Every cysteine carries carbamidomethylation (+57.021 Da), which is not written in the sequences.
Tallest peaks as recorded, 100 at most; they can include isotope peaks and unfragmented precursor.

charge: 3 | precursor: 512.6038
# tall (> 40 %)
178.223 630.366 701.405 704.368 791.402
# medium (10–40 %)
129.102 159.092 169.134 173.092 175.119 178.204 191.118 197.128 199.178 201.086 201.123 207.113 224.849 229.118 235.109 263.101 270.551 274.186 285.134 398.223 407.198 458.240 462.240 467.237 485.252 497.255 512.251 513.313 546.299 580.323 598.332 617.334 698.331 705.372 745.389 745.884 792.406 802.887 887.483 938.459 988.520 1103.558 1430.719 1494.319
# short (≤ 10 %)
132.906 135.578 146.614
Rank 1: HFLSIFSSAK(gg)ER
Est. probability: 99%
Modifications: a diglycine remnant of ubiquitin on K10
Molecular formula: C69H106N20O20
Theoretical neutral mass: 1534.7892 Da
Precursor error: +0.2 ppm
Explained intensity: 33%
Cleavages seen: 9 of 11
Organism: Homo sapiens
Peak annotations: 791.40 y6; 704.37 y5; 580.32 b5-H2O; 617.33 y4; 792.41 y6+i; 285.13 b2; 745.39 b6; 598.33 b5; 705.37 y5+i; 546.30 y3; 485.25 b4; 175.12 y1; 938.46 y7; 467.24 b4-H2O; 398.22 b3

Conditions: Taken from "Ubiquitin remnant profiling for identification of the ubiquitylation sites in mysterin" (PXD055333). The sample comes from Homo sapiens. Recorded for this sample: strain: HEK293T; material: cells; genotype: mysterin RING finger and ATPase mutant (H4014N/K2426A/K2775A) overexpression; extract: K-ε-GG ubiquitin remnant peptide enrichment. Proteins were digested with trypsin. Spectra from Orbitrap Fusion Lumos, fragmentation method HCD.